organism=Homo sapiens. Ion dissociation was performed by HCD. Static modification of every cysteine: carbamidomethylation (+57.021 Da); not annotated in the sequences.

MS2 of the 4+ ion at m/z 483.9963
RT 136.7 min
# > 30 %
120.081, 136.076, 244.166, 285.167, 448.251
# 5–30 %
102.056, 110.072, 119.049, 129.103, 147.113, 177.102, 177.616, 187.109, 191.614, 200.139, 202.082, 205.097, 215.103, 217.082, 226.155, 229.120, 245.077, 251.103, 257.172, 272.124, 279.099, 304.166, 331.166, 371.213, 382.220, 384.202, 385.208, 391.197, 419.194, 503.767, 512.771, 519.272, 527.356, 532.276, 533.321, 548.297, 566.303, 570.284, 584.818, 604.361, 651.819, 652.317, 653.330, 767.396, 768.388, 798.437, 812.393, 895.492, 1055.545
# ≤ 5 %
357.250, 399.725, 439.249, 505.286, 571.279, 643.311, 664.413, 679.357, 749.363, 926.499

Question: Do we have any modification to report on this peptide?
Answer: Nope.

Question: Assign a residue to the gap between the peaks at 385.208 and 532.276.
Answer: The peaks are 147.068 apart, matching phenylalanine (F) with residue mass 147.068.

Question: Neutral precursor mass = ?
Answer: The expression (m/z − 1.00728) × 4 evaluates to 1931.956 Da.

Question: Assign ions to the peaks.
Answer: 147.113: y1, 533.321: y4, 604.361: y5, 371.213: y6(2+), 798.437: y7, 399.725: y7(2+), 895.492: y8, 448.251: y8(2+), 512.771: y9(2+), 570.284: y10(2+), 651.819: y11(2+), 229.120: b2, 385.208: b4, 532.276: b5, 129.103: y1-H2O, 503.767: y9-H2O(2+), 643.311: y11-NH3(2+), 177.102: internal GF-CO, 187.109: internal DV-CO, 205.097: internal GF, 215.103: internal DV, 217.082: internal DE-CO, 245.077: internal DE, 251.103: internal YD-CO, 272.124: internal DVG, 279.099: internal YD, 304.166: internal VGF, 419.194: internal DVGF, 102.056: immonium E, 110.072: immonium H, 120.081: immonium F, 136.076: immonium Y, 652.317: y11(2+) isotope

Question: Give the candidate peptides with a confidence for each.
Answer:
* IDVGFVYDEPGHAVMRK 99%
Probable second peptide in the scan: RGAPPSSNIEDFHGLLPK (4+, m/z 484.51): 244.166: y2, 285.167: b3, 357.250: y3, 382.220: b4, 527.356: y5, 566.303: b6, 664.413: y6, 1055.545: y9